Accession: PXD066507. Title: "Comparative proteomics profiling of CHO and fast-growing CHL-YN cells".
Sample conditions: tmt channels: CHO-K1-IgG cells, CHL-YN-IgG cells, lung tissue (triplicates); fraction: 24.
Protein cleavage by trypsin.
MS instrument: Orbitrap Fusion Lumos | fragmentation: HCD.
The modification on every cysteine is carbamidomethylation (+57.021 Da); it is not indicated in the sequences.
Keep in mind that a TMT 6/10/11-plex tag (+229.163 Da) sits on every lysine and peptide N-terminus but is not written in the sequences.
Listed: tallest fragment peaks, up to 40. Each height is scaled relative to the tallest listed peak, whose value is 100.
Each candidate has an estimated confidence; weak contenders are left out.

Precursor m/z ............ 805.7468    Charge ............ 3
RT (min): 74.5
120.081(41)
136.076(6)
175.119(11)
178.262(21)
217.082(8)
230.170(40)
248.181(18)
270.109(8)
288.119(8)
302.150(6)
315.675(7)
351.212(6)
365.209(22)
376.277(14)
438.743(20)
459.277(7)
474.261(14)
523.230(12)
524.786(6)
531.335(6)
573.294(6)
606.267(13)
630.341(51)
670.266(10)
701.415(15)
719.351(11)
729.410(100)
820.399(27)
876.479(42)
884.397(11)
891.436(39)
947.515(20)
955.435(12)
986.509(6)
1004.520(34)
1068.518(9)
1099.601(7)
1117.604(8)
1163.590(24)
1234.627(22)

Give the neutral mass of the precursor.
With 1.00728 as the proton mass, (m/z − 1.00728) × 3 = 2414.219 Da.

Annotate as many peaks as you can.
* 175.119 = y1 +R
* 523.230 = y4 +SCT
* 670.266 = y5 +M[Oxidation]
* 884.397 = y7 +TL
* 955.435 = y8 +A
* 1068.518 = y9 +L
* 459.277 = b2 +TQ
* 630.341 = b4 +GN
* 729.410 = b5 +V
* 876.479 = b6 +F
* 947.515 = b7 +A
* 1163.590 = b9 +TD
* 1234.627 = b10 +A
* 606.267 = y5-CH4SO
* 719.351 = y6-CH4SO
* 820.399 = y7-CH4SO
* 891.436 = y8-CH4SO
* 1004.520 = y9-CH4SO
* 1117.604 = y10-CH4SO
* 701.415 = a5
* 217.082 = internal TD
* 270.109 = internal ATD-H2O
* 288.119 = internal ATD
* 120.081 = Imm-F
* 230.170 = tag ion

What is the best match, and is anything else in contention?
1) TQGNVFATDAILATLM[Oxidation]SCTR - 99%

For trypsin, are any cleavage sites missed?
Count: 0.

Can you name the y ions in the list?
y1, y4, y5, y7, y8 and y9.